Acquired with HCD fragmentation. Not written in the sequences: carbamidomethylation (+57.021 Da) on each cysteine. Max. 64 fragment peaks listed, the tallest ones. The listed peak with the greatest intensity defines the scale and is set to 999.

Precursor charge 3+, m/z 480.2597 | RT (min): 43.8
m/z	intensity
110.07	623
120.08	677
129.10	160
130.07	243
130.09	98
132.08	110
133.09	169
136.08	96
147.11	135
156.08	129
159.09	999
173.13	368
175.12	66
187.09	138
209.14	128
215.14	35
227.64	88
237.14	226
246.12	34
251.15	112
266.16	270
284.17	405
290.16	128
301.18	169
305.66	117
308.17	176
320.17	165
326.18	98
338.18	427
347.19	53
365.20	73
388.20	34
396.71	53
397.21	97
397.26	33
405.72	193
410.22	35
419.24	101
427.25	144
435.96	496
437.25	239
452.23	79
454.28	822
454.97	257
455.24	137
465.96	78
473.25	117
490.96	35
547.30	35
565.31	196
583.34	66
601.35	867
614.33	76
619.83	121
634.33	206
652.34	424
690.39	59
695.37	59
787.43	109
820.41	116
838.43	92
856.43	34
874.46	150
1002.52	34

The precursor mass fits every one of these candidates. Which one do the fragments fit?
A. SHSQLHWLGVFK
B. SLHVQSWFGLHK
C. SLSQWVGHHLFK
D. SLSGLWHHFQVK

B, sequence SLHVQSWFGLHK. Counting the matched b and y ions gives 1 for A, 16 for B, 3 for C and 2 for D.

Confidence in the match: 0.99
Ion assignments:
- 110.07: immonium H
- 120.08: immonium F
- 129.10: y1-H2O
- 130.09: y1-NH3
- 147.11: y1
- 159.09: immonium W
- 173.13: a2
- 209.14: HV-CO internal
- 227.64: y4^2
- 237.14: HV internal
- 251.15: LH internal
- 266.16: y2-H2O
- 284.17: y2
- 301.18: y5^2
- 308.17: GLH internal
- 320.17: b3-H2O
- 338.18: b3
- 365.20: HVQ internal
- 397.26: y3
- 419.24: b4-H2O
- 437.25: b4
- 452.23: HVQS internal
- 454.28: y4
- 455.24: FGLH internal
- 547.30: b5-H2O
- 565.31: b5
- 601.35: y5
- 619.83: y10^2
- 634.33: b6-H2O
- 652.34: b6
- 787.43: y6
- 820.41: b7-H2O
- 838.43: b7
- 874.46: y7
- 1002.52: y8